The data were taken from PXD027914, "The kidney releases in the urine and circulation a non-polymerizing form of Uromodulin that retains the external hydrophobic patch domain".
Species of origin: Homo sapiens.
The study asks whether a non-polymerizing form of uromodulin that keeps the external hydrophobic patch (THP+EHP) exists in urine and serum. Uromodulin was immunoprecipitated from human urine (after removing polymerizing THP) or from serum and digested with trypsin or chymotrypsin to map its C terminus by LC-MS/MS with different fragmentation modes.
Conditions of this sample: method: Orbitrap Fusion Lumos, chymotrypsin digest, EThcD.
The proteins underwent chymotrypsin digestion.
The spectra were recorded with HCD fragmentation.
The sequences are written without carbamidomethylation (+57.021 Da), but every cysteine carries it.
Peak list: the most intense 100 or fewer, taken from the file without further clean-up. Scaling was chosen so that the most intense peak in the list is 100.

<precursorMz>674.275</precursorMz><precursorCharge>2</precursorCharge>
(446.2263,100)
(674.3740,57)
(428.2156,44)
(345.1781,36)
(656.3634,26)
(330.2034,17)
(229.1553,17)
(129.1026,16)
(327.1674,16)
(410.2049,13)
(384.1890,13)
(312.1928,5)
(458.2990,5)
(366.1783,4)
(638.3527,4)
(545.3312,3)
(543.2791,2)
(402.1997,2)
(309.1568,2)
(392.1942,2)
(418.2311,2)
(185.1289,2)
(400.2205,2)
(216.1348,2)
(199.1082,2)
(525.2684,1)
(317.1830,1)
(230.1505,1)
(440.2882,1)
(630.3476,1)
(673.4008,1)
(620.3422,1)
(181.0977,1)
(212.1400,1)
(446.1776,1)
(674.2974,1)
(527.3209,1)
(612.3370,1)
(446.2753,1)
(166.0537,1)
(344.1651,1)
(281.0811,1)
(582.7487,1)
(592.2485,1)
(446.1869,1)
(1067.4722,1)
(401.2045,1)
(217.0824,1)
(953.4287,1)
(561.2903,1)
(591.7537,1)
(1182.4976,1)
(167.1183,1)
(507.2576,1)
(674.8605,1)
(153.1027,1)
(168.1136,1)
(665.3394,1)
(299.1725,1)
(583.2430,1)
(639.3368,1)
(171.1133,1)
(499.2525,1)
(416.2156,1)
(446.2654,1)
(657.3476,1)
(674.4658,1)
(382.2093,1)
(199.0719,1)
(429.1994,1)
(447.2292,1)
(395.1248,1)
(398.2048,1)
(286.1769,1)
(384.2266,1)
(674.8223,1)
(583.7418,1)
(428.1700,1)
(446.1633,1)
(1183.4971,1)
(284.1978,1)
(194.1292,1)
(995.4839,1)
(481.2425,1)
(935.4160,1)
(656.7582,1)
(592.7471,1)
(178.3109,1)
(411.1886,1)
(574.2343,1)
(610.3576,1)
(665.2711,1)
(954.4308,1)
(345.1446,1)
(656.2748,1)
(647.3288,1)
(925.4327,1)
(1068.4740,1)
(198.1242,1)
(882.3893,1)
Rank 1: unknown